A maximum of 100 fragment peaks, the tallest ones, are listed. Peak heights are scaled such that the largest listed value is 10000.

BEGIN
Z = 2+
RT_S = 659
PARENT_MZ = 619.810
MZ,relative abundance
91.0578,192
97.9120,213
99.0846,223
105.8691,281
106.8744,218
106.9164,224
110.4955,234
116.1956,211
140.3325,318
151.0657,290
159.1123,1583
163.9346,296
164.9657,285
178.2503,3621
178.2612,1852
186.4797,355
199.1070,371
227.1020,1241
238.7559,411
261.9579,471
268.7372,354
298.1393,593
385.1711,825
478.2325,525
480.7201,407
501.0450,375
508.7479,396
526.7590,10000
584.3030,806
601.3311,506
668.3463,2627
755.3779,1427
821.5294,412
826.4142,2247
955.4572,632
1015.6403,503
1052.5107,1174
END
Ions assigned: y6 668.3463, y7 +S 755.3779, y8 +A 826.4142, y9 +E 955.4572, y9^2 478.2325, y10 +P 1052.5107, y10^2 526.7590, a2 159.1123, int PE-CO 199.1070, int PE 227.1020, int PEA 298.1393, int PEAS 385.1711
Candidates, best first:
1. SVPEASPAHTSR - 90%
Elemental formula: C51H83N17O19 | Theoretical neutral mass: 1237.6051 Da | Intensity explained: 63% | Protein match: Acyl-CoA dehydrogenase family member 10 (ACAD10, Q6JQN1) | Location: 638-649 | Taxon: Homo sapiens | Neutral mass: 1237.605 Da | Residues whose order the peaks leave open: S1-V2, P7-R12

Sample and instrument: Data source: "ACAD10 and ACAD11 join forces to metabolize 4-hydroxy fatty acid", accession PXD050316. The specimen is from Homo sapiens. Conditions of this sample: material: cell lysate affinity pull-down; extract: anti-HA pull-down. Digestion was done with trypsin. How were the spectra acquired? On Orbitrap Fusion Lumos, using HCD.